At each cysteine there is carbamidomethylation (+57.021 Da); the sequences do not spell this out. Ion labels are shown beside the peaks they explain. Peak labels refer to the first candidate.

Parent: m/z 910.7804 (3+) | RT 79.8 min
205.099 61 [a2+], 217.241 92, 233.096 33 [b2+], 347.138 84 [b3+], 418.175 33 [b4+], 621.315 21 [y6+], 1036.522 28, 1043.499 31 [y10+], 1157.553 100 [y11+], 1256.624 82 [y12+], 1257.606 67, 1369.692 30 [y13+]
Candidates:
#1 TMNALESIDSGELIVNGHEVTNASTK [90%]
Elemental formula: C113H188N32O44S | Precursor error: +0.6 ppm | From protein: Amino acid ABC transporter ATP-binding protein (IGS65_001115, A0AAX1K3Q1) | Neutral mass: 2729.319 Da | Order not fixed by the main ion series: T1-M2, L5-L13, G17-V20, T21-K26

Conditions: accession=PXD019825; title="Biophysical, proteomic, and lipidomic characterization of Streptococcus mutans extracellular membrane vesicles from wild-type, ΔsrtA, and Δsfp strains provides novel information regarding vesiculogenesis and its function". Taxonomy: Streptococcus mutans serotype C. Sample details: material: cytoplasmic membrane; medium: Terleckyj defined medium; genotype: sfp deletion. Protein digestion was performed with trypsin. Analysis was carried out on Q Exactive HF.